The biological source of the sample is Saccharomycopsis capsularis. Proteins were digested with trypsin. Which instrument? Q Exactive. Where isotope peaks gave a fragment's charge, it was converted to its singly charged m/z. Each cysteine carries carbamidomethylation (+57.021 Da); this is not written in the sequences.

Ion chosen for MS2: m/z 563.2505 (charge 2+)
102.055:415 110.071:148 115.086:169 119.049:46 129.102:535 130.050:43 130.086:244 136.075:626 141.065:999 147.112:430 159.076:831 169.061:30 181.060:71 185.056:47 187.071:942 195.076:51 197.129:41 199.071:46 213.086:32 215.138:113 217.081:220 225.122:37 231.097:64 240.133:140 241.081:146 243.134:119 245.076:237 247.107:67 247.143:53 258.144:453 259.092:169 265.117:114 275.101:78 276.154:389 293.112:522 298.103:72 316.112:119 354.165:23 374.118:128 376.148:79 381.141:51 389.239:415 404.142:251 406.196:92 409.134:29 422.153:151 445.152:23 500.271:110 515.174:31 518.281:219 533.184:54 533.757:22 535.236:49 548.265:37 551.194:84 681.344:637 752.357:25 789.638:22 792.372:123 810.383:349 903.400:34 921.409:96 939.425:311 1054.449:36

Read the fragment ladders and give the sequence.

The neutral mass is 1124.486 Da for the 2+ precursor at m/z 563.2505.

y series | from C-terminus | start H2O + H+ (19.018):
y1 147.112: +128.094 = K
y2 276.154: +129.042 = E
y3 389.239: +113.085 = L/I
y4 518.281: +129.042 = E
y5 681.344: +163.063 = Y
y6 810.383: +129.039 = E
y7 939.425: +129.042 = E
y8 1054.449: +115.024 = D
Gap between the last y ion and the whole peptide (MH+): 71.04 = A

b ladder, starting at 1.007 for a proton, read from the N-terminus:
b ion 187.071: +186.064 = maybe W, or A + D, or E + G; order not shown
b ion 316.112: +129.041 = E
b ion 445.152: +129.040 = E

Assigned peptide ADEEYEIEK, theoretical mass 1124.487 Da. These steps cannot tell L from I.

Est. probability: 99%
Fragment assignments: {"102.055": "immonium E", "129.102": "y1-18", "130.086": "y1-17", "136.075": "immonium Y", "147.112": "y1", "159.076": "a2", "169.061": "b2-18", "187.071": "b2", "215.138": "int(EI-28)", "217.081": "int(DE-28)", "225.122": "int(EI-18)", "231.097": "int(EE-28)", "241.081": "int(EE-18)", "243.134": "int(EI)", "245.076": "int(DE)", "258.144": "y2-18", "259.092": "int(EE)", "265.117": "int(EY-28)", "275.101": "int(EY-18)", "276.154": "y2", "293.112": "int(EY)", "298.103": "b3-18", "316.112": "b3", "374.118": "int(DEE)", "389.239": "y3", "404.142": "int(EEY-18)", "406.196": "int(YEI)", "422.153": "int(EEY)", "445.152": "b4", "500.271": "y4-18", "518.281": "y4", "535.236": "int(EYEI)", "551.194": "int(EEYE)", "681.344": "y5", "792.372": "y6-18", "810.383": "y6", "921.409": "y7-18", "939.425": "y7", "1054.449": "y8"}